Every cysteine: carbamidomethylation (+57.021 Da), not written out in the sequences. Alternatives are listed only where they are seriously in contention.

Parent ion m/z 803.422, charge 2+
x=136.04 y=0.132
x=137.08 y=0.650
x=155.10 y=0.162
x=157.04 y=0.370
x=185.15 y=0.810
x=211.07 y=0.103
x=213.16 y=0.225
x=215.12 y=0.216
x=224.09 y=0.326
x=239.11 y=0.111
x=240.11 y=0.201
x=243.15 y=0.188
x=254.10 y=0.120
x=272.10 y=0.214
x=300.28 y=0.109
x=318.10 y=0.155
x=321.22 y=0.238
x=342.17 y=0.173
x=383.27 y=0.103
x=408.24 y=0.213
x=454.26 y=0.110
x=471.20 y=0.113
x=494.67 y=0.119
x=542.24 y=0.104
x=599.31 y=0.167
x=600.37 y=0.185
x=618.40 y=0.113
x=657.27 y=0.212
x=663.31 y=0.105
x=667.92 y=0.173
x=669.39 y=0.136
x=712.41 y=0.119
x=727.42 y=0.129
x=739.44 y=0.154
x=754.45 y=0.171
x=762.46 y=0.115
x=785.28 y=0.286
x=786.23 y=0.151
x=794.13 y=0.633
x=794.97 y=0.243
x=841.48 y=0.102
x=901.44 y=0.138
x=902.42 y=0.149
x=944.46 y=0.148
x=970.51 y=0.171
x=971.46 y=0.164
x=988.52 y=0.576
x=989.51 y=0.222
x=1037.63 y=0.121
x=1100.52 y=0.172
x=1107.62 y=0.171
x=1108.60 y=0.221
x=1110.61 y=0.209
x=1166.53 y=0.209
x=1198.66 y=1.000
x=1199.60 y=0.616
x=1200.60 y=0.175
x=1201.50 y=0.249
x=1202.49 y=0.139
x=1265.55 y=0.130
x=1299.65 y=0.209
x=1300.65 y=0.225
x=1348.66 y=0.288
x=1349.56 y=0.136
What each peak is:
- y1 +K[Label:13C(6)15N(2)], 155.10
- y2 +Y, 318.10
- y5 +TDE, 663.31
- y6 +V, 762.46
- y8 +PE, 988.52
- y10 +PL, 1198.66
- y11^2 +K[Label:13C(6)15N(2)], 667.92
- b2 +SP, 185.15
- b3 +S, 272.10
- b4 +K[Label:13C(6)15N(2)], 408.24
- b6 +PL, 618.40
- y1-H2O, 137.08
- y2-H2O, 300.28
- y8-H2O, 970.51
- b3-H2O, 254.10
- b6-H2O, 600.37
- a2, 157.04
- precursor-H2O^2, 794.13
- imm(Y), 136.04
- y8+i, 989.51
- y10+i, 1199.60
Suggested sequence: SPSK[Label:13C(6)15N(2)]PLPEVTDEYK[Label:13C(6)15N(2)]
ID confidence: 99%
Modified residues: a heavy SILAC label on K4 and a heavy SILAC label on K14
Chemical formula: C59[13C]12H112N12[15N]4O25
Calculated monoisotopic mass: 1604.8269 Da
Matched intensity: 48%
Bond coverage: 8 of 13
Taxon: Homo sapiens
Measured neutral mass: 1604.829 Da
Residues the ladder does not order: S1-P2, P5-L6, P7-E8, T10-E12

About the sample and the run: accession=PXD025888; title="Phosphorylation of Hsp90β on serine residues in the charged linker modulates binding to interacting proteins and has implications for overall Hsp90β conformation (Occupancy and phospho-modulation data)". The sample comes from Homo sapiens. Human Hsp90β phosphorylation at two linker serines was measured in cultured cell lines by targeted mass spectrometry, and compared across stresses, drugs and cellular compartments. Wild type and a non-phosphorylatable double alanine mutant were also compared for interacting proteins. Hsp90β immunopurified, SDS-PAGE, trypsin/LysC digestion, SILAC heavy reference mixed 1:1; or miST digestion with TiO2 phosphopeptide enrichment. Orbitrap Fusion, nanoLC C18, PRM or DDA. The mass spectrometer was Orbitrap Fusion. Fragment tolerance: 0.5 m/z.